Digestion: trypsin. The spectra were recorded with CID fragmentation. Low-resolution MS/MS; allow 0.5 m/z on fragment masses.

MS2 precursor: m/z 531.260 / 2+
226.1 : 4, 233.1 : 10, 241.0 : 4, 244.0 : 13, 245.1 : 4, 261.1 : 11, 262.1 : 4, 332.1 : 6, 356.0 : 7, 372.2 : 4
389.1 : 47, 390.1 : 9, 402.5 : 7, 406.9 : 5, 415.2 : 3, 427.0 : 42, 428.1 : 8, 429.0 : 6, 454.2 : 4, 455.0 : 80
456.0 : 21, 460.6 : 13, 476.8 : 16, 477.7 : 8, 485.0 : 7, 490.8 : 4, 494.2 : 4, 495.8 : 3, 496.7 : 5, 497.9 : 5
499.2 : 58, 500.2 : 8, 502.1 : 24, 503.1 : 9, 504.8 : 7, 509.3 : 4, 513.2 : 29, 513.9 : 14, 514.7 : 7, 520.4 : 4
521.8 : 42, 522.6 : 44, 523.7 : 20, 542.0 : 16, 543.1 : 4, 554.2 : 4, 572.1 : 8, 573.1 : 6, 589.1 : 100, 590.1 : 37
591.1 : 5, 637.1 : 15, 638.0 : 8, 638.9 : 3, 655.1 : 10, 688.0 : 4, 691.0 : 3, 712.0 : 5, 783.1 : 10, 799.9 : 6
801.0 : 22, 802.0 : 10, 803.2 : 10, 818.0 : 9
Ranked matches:
- EEDVSLGANK (99%)
Modified residues: none; Matched intensity: 47%; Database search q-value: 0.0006
Fragment matches: 241.0: b(2)-H2O, 244.0: y(2)-NH3, 261.1: y(2), 332.1: y(3), 356.0: b(3)-H2O, 389.1: y(4), 390.1: y(4) M+1, 455.0: b(4)-H2O, 456.0: b(4)-H2O M+1, 502.1: y(5), 503.1: y(5) M+1, 521.8: precursor-H2O^2, 542.0: b(5)-H2O, 543.1: b(5)-H2O M+1, 589.1: y(6), 590.1: y(6) M+1, 655.1: b(6)-H2O